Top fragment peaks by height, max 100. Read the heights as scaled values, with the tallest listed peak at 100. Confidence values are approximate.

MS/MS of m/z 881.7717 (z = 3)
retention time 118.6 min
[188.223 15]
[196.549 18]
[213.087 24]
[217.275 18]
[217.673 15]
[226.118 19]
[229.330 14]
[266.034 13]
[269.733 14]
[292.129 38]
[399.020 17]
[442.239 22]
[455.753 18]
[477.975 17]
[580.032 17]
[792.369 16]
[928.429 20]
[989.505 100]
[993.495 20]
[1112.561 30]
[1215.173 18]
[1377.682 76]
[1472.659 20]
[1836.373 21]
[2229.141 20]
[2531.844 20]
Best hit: GHNGWVTQIATTPQYPDMILSASR
Match probability: 60%
Fragment matches: 989.505: y9, 993.495: b9, 1112.561: b20++, 1377.682: y12

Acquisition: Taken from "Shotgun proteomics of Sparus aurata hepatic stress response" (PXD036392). This sample is of Sparus aurata origin. Conditions of this sample: material: liver; trial: overcrowding; time: 54 days. Peptides were generated by digestion with trypsin. Instrument = Q Exactive.